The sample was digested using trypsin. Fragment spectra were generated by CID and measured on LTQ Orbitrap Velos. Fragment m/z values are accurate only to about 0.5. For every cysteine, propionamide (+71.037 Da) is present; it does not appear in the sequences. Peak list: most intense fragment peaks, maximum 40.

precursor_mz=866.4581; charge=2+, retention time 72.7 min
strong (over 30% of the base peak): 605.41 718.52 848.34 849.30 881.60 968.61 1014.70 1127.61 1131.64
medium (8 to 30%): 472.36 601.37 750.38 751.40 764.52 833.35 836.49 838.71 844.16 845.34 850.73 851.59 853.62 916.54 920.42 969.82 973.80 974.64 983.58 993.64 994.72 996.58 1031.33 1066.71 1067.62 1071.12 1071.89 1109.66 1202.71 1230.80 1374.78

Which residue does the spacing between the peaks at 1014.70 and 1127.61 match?
The gap comes to 112.91. The residue that fits is leucine or isoleucine (L/I), residue mass 113.08.

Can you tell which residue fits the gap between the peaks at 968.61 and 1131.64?
The spacing comes out at 163.03. That corresponds to tyrosine (Y), residue mass 163.06.

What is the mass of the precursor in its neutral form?
Neutral mass: 1730.902 Da; formula: (m/z − 1.00728) × 2.

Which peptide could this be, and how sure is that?
#1 MLISGVYSYLPLGYR	0.99

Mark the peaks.
601.37  b6
605.41  y5
718.52  y6
764.52  b7
881.60  y7
968.61  y8
996.58  b9-H2O
1014.70  b9
1109.66  b10-H2O
1127.61  b10
1131.64  y9
1230.80  y10
1374.78  y12

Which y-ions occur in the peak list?
y5, y6, y7, y8, y9, y10 and y12.

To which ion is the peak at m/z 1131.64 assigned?
m/z 1131.64 = y9; the last 9 residues (YSYLPLGYR), charge 1+.

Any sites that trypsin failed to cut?
There are none.